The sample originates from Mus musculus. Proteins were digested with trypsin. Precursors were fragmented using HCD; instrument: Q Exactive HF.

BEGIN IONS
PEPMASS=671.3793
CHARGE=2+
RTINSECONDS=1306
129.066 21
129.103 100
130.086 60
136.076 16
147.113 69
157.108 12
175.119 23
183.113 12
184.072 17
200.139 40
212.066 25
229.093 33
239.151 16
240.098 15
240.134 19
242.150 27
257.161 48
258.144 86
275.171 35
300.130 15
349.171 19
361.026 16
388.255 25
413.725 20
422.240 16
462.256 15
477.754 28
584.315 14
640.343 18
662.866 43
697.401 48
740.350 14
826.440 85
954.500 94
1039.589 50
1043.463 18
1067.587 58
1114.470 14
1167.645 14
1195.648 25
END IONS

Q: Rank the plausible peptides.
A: {"RPQTTLEQLQK": 0.99}

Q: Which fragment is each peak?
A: y1-H2O (129.103), y1-NH3 (130.086), y1 (147.113), int(QL) (242.150), y2-H2O (257.161), y2-NH3 (258.144), y2 (275.171), y3 (388.255), b7²⁺ (413.725), b8²⁺ (477.754), b5 (584.315), p-NH3²⁺ (662.866), b6 (697.401), b7 (826.440), b8 (954.500), a9 (1039.589), b9 (1067.587), y10-H2O (1167.645), b10 (1195.648)

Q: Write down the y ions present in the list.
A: y1, y2 and y3.

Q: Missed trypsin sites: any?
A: Zero.